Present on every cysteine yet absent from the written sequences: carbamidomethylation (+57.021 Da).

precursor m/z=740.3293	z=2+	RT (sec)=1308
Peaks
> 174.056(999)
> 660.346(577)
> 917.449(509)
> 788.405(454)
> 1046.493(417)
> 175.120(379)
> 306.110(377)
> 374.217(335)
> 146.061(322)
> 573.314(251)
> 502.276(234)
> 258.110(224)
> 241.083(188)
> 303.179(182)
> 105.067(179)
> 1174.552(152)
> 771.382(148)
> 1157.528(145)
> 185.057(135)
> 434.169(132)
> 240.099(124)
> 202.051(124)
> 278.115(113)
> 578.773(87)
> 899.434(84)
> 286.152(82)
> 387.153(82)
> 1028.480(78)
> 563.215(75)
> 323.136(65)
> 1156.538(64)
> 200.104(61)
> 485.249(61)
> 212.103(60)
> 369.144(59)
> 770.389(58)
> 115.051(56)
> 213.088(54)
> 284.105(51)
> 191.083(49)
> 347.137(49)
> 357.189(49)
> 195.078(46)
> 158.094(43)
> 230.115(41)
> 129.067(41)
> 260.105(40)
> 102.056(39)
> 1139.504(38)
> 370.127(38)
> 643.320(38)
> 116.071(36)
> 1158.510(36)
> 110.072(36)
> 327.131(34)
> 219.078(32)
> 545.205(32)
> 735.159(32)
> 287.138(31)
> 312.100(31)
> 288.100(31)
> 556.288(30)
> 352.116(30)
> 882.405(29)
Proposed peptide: SW[Dioxidation]QEEQSAQAQR (0.90)
Mass error: +3.7 ppm | Explained intensity: 68% | Backbone bonds with an ion: 10 of 11 | Source protein: Calcium-binding and coiled-coil domain-containing protein 1 (CALCOCO1, Q9P1Z2) | Residues: 305-316 | Organism: Homo sapiens | Order not fixed by the main ion series: S1-W2
Peak assignments:
y1 175.120
y2 303.179
y3 374.217
y4 502.276
y5 573.314
y6 660.346
y7 788.405
y8 917.449
y9 1046.493
y10 1174.552
b2 306.110
b3 434.169
b4 563.215
y1-NH3 158.094
y2-NH3 286.152
y3-NH3 357.189
y4-NH3 485.249
y5-NH3 556.288
y6-NH3 643.320
y7-H2O 770.389
y7-NH3 771.382
y8-H2O 899.434
y9-H2O 1028.480
y10-H2O 1156.538
y10-NH3 1157.528
y10-H2O²⁺ 578.773
b2-H2O 288.100
b4-H2O 545.205
a2 278.115
int. AQ 200.104
int. QE-CO 230.115
int. QE-H2O 240.099
int. QE 258.110
int. QSA 287.138
int. W[Dioxidation]Q 347.137
int. QEE-H2O 369.144
int. QEE 387.153
imm E 102.056

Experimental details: Species of origin: Homo sapiens. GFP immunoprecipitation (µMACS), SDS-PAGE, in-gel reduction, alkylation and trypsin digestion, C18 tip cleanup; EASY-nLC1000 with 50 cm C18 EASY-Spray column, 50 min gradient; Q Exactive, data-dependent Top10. Experimental condition: strain: Flp-In T-REx HEK293; material: cell lysate; genotype: stable expression of EGFP-CALCOCO1; treatment: bait: EGFP-CALCOCO1; extract: GFP immunoprecipitate. Proteolysis was carried out with trypsin. Run on Q Exactive, fragmented with HCD.